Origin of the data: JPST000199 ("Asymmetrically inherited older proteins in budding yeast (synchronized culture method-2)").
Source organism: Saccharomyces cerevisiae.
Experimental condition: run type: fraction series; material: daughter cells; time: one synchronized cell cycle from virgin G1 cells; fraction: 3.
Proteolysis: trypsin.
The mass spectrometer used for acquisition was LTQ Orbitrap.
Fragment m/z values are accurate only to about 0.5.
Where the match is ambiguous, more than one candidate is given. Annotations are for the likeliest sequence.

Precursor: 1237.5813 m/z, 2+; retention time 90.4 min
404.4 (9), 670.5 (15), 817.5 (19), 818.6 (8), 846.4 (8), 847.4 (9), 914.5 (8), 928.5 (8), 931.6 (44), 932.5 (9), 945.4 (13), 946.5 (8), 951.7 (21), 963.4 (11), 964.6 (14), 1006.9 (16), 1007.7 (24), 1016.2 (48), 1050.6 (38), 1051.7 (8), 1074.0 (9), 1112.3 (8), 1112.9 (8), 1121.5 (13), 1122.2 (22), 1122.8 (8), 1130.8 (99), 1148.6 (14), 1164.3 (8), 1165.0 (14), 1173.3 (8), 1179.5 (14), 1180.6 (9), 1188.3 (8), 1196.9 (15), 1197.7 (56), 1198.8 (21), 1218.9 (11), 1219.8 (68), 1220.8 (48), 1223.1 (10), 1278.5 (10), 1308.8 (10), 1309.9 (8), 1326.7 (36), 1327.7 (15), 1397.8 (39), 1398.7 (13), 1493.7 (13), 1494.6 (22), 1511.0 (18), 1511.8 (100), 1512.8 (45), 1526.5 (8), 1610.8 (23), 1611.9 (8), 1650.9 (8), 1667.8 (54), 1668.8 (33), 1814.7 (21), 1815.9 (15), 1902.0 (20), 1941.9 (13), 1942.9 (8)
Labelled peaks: 1050.6 -> y9+, 1197.7 -> y10+ +F, 1326.7 -> y11+ +E, 1397.8 -> y12+ +A, 1511.8 -> y13+ +N, 1610.8 -> y14+ +V, 1667.8 -> y15+ +G, 1902.0 -> y17+ +SF, 951.7 -> y17++, 1016.2 -> y18++ +E, 1130.8 -> y20++ +ND, 1188.3 -> y21++ +D, 963.4 -> b9+, 1148.6 -> b11+ +NA, 1493.7 -> y13-H2O+, 1650.9 -> y15-NH3+, 1121.5 -> y20-H2O++, 846.4 -> b8-H2O+, 847.4 -> b8-NH3+, 945.4 -> b9-H2O+, 1051.7 -> y9+ iso1, 1198.8 -> y10+ iso1, 1327.7 -> y11+ iso1, 1398.7 -> y12+ iso1, 1512.8 -> y13+ iso1, 1611.9 -> y14+ iso1, 1668.8 -> y15+ iso1
Peptide call: VDNDESFGVNAEFLNFHEAVSK[+6.0201] (prob. 99%)
Mods: a heavy SILAC label on K22; Molecular formula: C103[13C]6H158N28O38; Theoretical neutral mass: 2473.1493 Da; Share of listed intensity explained: 57%; Backbone bonds with an ion: 11 of 21; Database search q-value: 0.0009; Protein match: Uncharacterized protein YMR315W (YMR315W, Q04869); Protein positions: 289-310; Protein's organism: Saccharomyces cerevisiae; Order taken from the database: N3-D4, S6-F7, L14-K22